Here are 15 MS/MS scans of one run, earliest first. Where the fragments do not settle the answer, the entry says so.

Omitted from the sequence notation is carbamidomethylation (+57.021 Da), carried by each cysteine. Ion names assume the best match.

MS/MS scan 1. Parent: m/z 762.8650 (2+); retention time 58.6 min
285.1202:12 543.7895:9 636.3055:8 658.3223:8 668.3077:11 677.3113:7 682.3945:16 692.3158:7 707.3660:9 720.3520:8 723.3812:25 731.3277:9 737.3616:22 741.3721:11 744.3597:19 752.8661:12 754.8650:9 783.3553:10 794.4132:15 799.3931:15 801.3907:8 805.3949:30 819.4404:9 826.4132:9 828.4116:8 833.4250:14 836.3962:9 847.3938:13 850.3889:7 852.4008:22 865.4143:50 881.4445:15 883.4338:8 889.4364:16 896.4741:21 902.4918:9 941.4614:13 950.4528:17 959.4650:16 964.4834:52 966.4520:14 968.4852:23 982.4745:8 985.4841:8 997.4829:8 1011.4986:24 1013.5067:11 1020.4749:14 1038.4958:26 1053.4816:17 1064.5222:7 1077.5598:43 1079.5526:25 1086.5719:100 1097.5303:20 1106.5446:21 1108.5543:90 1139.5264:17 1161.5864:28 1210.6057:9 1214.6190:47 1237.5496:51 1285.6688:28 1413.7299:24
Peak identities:
mz,ion
1108.5543,y10
1011.4986,y9
896.4741,y8
Putative peptide: NNSTPDTEYSLGVK - uncertain, 60%; or something unlisted - uncertain, 40%

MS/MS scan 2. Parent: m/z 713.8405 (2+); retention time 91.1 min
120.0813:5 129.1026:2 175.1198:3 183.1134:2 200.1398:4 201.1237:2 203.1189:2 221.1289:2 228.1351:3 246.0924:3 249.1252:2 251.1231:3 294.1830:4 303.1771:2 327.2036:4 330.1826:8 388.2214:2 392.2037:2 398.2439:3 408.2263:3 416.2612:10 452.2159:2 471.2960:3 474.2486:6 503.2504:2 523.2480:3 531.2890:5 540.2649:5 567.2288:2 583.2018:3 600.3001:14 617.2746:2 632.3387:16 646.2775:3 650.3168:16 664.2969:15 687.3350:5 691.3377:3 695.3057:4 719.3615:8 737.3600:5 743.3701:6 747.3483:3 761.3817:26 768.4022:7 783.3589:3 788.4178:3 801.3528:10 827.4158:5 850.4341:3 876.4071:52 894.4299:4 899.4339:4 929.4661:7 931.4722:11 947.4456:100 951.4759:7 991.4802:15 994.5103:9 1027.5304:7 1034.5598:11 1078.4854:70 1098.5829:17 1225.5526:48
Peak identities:
mz,ion
947.4456,y9
1078.4854,y10
876.4071,y8
1225.5526,y11
761.3817,y7
632.3387,y6
416.2612,y4
330.1826,b3-H2O
743.3701,y7-H2O
120.0813,immonium F
531.2890,y5
175.1198,y1
249.1252,TF internal
221.1289,TF-CO internal
201.1237,b2
183.1134,b2-H2O
303.1771,y3
Putative peptide: VTFMADETDLAGR as its M+1 isotope - probable, 90%
Mods: none
Chemical formula: C60H96N16O22S
Calculated monoisotopic mass: 1424.6606 Da
Matched intensity: 58%
Backbone bonds with an ion: 10 of 12

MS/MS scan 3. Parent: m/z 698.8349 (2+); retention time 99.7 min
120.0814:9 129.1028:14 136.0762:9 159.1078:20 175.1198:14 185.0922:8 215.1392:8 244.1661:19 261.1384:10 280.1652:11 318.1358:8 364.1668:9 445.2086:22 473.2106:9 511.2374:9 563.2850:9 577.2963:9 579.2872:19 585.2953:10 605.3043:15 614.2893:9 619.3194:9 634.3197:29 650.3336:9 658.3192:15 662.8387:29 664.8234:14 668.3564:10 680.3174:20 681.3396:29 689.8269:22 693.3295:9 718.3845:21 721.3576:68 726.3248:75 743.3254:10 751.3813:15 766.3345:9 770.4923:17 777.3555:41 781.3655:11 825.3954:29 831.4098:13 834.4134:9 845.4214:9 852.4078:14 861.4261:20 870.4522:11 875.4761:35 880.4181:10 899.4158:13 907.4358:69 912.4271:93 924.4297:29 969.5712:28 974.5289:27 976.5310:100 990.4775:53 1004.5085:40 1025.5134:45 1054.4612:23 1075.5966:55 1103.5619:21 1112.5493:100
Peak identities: nothing assigned
Putative peptide: no peptide assigned

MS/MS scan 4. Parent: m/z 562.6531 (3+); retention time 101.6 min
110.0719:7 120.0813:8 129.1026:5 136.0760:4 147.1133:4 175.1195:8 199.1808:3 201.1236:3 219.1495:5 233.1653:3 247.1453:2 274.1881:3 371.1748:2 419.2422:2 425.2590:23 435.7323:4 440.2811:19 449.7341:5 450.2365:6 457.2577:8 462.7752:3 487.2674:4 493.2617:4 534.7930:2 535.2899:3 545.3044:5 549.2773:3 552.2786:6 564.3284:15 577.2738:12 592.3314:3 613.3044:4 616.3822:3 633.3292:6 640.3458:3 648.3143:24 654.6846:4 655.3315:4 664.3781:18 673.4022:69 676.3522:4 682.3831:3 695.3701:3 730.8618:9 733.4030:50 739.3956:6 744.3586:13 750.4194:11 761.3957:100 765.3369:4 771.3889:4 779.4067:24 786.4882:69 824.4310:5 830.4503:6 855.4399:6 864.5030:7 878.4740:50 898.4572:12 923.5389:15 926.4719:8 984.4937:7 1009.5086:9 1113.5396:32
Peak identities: nothing assigned
Putative peptide: no peptide assigned

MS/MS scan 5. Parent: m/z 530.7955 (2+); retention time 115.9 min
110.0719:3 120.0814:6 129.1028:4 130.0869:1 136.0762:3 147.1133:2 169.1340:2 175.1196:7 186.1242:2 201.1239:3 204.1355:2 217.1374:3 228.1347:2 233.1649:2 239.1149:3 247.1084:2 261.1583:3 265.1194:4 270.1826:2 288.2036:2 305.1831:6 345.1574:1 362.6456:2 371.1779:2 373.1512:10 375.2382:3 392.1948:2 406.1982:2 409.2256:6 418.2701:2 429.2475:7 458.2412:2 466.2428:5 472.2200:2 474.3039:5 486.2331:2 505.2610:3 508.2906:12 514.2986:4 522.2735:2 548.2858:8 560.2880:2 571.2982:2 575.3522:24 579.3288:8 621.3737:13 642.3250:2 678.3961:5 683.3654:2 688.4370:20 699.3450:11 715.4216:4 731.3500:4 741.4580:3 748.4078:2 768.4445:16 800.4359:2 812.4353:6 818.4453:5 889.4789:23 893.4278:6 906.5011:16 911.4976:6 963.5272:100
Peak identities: nothing assigned
Putative peptide: not identified

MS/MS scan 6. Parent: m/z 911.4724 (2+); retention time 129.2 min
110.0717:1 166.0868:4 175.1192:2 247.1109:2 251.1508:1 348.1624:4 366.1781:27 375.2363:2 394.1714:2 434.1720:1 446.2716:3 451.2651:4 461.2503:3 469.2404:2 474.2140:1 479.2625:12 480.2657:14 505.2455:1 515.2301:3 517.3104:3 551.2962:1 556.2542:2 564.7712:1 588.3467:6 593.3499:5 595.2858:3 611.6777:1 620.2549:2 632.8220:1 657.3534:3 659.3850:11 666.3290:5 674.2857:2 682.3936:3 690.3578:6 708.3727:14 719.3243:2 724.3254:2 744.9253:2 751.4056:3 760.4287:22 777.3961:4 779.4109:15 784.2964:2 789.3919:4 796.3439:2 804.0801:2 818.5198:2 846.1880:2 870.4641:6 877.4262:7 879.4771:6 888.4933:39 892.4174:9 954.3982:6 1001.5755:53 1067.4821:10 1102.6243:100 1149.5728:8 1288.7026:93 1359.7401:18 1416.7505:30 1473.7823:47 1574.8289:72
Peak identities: nothing assigned
Putative peptide: unidentified
Part of the spectrum fits: VM[Oxidation]TGGAWTLQTAAAATVR [z=2] - y1 175.1192, b2 247.1109, y3 375.2363, y4 446.2716, y5 517.3104, y6 588.3467, y7 659.3850, y8 760.4287, y9 888.4933, y10 1001.5755, y11 1102.6243, y12 1288.7026, y13 1359.7401, y14 1416.7505, y15 1473.7823, y16 1574.8289

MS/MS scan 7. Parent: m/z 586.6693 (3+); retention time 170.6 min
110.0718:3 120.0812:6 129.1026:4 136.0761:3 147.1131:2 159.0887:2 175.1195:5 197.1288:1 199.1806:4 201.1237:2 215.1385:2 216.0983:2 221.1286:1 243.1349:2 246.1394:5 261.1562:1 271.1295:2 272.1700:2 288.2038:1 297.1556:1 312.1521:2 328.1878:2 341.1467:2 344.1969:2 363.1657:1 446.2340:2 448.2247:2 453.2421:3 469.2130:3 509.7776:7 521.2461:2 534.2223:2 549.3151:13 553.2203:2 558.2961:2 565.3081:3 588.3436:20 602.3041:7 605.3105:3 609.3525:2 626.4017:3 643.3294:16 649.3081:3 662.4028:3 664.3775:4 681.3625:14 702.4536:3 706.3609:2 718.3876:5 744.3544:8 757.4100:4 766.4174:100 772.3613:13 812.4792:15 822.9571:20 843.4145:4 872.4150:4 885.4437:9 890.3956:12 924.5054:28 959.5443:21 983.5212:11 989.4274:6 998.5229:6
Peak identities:
mz,ion
766.4174,y13 2+
822.9571,y14 2+
681.3625,y11 2+
549.3151,y4
509.7776,y8 2+
120.0812,immonium F
175.1195,y1
199.1806,a2
757.4100,y13-H2O 2+
215.1385,LT internal
243.1349,LE internal
197.1288,LT-H2O internal
Putative peptide: IIGLTLETRPDFINR - probable, 85%; or something unlisted - outside chance, 15%
Mods: none
Chemical formula: C79H132N22O23
Calculated monoisotopic mass: 1756.9836 Da
Mass error: +1.4 ppm
Matched intensity: 40%
Backbone bonds with an ion: 6 of 14
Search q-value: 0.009

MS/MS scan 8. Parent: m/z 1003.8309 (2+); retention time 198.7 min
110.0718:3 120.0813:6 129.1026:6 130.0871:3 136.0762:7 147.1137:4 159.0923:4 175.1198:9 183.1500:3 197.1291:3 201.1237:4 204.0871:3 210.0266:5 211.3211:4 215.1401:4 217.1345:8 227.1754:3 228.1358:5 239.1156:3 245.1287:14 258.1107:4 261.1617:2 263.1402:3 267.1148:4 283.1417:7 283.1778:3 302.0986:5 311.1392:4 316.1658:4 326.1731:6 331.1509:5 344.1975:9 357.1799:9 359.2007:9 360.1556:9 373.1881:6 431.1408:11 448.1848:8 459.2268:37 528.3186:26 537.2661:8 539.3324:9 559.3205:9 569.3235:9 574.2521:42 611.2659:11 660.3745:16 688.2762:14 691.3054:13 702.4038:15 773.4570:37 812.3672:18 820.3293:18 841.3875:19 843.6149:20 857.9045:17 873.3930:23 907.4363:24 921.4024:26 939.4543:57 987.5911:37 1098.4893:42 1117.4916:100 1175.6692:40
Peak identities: nothing assigned
Putative peptide: not identified

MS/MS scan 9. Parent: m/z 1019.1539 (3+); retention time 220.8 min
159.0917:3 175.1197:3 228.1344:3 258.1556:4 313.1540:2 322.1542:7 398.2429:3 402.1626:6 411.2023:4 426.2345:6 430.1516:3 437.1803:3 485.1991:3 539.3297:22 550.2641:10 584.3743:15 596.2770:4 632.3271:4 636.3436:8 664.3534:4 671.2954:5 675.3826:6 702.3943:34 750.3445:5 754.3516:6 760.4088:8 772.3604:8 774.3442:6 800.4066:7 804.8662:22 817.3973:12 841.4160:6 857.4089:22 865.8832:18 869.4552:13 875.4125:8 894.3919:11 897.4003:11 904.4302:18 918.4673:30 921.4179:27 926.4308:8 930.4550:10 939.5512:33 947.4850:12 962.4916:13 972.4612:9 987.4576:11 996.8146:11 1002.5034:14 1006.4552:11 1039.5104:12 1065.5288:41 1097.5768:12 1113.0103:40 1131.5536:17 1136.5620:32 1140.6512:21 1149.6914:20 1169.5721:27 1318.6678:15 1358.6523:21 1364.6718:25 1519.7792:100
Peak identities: nothing assigned
Putative peptide: no confident match

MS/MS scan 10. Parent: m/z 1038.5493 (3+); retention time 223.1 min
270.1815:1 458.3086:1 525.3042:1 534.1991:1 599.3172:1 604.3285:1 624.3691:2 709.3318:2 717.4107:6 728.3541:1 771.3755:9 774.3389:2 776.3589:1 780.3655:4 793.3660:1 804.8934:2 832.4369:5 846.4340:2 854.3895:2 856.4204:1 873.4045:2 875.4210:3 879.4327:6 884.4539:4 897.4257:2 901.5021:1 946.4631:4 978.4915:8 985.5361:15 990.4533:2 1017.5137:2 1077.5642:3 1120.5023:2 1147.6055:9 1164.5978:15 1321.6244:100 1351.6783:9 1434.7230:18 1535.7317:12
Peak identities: nothing assigned
Putative peptide: no peptide assigned

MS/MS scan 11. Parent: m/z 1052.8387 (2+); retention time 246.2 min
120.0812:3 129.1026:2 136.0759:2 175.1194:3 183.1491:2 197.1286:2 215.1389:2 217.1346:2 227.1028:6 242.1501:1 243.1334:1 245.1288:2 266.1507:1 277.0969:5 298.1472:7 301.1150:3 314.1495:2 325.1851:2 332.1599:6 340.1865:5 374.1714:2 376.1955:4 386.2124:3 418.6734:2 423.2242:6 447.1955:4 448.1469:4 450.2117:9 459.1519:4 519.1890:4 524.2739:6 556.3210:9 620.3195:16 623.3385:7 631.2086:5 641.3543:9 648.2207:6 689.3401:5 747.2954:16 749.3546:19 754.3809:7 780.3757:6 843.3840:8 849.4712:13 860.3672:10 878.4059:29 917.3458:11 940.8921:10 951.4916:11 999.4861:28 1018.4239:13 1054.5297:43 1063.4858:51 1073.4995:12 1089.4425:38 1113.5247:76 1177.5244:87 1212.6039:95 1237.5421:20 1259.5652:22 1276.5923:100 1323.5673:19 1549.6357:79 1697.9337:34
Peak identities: nothing assigned
Putative peptide: no peptide assigned
Part of the spectrum fits: GNEM[Oxidation]AEVLTEFPELTTVVNGQEEGIM[Oxidation]QR [z=3] - y1 175.1194, b3 301.1150, b4 448.1469, y3 450.2117, b5 519.1890, y5 620.3195, b7 747.2954, y7 878.4059, y9 1063.4858, y10 1177.5244, b11 1237.5421, y11 1276.5923

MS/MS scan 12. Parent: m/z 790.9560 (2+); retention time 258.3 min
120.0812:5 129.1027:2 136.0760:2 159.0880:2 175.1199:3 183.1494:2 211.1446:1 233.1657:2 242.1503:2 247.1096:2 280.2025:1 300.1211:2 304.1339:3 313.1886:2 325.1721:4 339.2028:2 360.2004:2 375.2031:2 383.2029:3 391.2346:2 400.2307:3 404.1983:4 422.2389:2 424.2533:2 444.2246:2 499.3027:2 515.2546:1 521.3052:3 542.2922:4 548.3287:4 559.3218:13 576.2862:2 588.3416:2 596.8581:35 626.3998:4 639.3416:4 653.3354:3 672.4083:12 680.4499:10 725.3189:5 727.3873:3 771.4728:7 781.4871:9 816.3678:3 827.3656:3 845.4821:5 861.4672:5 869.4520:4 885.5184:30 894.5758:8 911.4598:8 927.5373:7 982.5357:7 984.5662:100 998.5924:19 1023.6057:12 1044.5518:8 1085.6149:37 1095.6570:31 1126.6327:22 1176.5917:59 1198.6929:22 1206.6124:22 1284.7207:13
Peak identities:
mz,ion
1126.6327,y10
998.5924,y9
927.5373,y8
175.1199,y1
400.2307,y3
383.2029,y3-NH3
499.3027,y4
Putative peptide: QAAALQAMLALVPQR - outside chance, 25%; or something unlisted - favoured, 75%

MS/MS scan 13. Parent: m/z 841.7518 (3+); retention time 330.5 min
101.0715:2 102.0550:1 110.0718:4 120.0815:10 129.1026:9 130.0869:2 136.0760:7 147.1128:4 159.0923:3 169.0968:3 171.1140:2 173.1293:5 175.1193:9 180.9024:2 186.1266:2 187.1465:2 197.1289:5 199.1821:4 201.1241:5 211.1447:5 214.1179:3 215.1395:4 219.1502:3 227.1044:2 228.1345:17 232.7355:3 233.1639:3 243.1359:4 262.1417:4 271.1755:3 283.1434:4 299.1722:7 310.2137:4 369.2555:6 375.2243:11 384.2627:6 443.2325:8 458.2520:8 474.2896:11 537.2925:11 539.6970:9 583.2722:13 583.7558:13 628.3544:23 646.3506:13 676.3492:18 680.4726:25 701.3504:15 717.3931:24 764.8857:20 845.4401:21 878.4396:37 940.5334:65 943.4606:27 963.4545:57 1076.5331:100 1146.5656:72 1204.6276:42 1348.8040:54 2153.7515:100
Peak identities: nothing assigned
Putative peptide: none found

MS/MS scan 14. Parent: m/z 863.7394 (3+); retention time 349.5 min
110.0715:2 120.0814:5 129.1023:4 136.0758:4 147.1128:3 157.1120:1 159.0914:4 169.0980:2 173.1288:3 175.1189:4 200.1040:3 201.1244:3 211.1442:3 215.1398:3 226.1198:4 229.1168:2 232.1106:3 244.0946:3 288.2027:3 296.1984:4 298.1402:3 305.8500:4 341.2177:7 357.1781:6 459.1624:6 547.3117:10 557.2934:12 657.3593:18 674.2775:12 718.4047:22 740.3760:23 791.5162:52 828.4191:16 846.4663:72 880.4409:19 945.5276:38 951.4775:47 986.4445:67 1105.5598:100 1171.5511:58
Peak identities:
mz,ion
986.4445,y8
1171.5511,b11
740.3760,y6
120.0814,immonium F
136.0758,immonium Y
175.1189,y1
159.0914,immonium W
Putative peptide: MRDPASGLLDDFWVMDTAYVMR - uncertain, 60%; or something unlisted - uncertain, 40%

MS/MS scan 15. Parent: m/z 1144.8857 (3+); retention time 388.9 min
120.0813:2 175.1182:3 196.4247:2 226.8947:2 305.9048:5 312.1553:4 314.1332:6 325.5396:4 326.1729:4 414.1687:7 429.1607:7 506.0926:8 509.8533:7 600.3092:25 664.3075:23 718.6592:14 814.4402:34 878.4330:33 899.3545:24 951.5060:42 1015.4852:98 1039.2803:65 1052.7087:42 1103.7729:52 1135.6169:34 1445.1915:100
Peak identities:
mz,ion
1015.4852,y9
814.4402,y8-CH4SO
1135.6169,y11-CH4SO
878.4330,y8
600.3092,y11 2+
664.3075,y6
429.1607,PTDD internal
314.1332,PTD internal
175.1182,y1
120.0813,immonium F
Putative peptide: IDAGSTPSPTDDAAEMLETLFALAHTLPSM[Oxidation]ASR - outside chance, 30%; or LDAGSTPSPTDDAAEMLETLFALAHTLPSM[Oxidation]ASR - outside chance, 30%; or something unlisted - uncertain, 40%

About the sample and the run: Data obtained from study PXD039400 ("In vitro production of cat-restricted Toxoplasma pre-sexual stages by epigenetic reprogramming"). Species listed for the study: Homo sapiens and Toxoplasma gondii RH. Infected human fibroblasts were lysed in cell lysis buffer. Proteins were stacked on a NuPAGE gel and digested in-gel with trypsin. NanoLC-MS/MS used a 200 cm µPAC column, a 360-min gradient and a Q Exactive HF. The digesting enzyme was trypsin. Analysis was carried out on Q Exactive HF.